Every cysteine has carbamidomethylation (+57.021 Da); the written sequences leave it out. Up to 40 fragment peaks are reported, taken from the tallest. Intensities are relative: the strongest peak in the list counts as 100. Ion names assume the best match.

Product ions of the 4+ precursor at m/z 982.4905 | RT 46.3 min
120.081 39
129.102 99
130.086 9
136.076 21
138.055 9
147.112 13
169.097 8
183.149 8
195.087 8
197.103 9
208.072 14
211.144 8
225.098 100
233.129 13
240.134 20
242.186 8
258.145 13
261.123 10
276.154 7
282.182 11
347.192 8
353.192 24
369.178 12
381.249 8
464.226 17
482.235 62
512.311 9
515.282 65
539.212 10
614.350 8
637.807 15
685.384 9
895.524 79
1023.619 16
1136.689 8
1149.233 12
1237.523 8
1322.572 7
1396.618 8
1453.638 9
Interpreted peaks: 147.11 y1; 276.15 y2; 347.19 y3; 515.28 y5; 258.15 y5++; 614.35 y6; 685.38 y7; 895.52 y9; 1023.62 y10; 512.31 y10++; 1136.69 y11; 1149.23 y32+++; 225.10 b2; 353.19 b3; 482.24 b4; 1237.52 b22++; 1322.57 b24++; 129.10 y1-H2O; 130.09 y1-NH3; 464.23 b4-H2O; 197.10 a2; 169.10 int(PA); 183.15 int(PL-CO); 211.14 int(PL); 233.13 int(PY-CO); 240.13 int(PAA); 242.19 int(LK); 261.12 int(PY); 282.18 int(PLA); 369.18 int(PAAE); 381.25 int(PLAV); 539.21 int(PYYD); 120.08 imm. F; 136.08 imm. Y
Candidate: SHKEPYYDYAGAFQCLKDGAGDVAFIKPLAVPAAEK (probable)
Modifications: only the fixed ones
Formula: C180H268N44O53S
Matched intensity: 92%
Cleavages seen: 14 of 35
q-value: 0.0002
Precursor neutral mass: 3925.933 Da
Order not fixed by the main ion series: S1-H2, P5-D22, V23-A24, P28-L29, P32-A33

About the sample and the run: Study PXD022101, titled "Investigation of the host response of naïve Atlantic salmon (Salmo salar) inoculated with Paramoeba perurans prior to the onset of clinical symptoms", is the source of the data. Sample from Salmo salar. The sample: material: blood serum. Cleaved with trypsin. Run on Q Exactive, fragmented with HCD.